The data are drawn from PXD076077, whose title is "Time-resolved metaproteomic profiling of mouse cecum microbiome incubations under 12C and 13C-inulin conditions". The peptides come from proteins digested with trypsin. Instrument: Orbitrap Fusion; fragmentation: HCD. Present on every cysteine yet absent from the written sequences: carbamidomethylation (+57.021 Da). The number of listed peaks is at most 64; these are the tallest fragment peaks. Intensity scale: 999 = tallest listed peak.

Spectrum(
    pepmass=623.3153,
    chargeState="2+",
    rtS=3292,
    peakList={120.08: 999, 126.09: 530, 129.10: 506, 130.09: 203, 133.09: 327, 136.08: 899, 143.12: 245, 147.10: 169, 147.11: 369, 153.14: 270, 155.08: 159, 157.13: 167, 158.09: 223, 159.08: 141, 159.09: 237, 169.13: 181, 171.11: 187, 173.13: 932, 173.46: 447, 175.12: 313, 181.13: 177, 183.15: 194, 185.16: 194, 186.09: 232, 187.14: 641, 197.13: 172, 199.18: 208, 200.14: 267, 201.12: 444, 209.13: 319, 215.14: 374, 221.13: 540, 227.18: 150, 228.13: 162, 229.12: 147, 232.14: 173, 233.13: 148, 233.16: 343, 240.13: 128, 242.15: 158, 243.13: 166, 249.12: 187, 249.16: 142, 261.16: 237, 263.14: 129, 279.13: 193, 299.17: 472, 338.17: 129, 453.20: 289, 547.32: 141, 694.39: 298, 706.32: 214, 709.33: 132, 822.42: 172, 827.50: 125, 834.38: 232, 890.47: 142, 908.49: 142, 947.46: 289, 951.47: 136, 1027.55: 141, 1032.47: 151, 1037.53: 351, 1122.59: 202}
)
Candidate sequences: {"NALLQIMDDGR": "80%"}
Peaks accounted for: 158.09 [a2]; 175.12 [y1]; 186.09 [b2]; 232.14 [y2]; 299.17 [b3]; 706.32 [y6]; 834.38 [y7]; 947.46 [y8]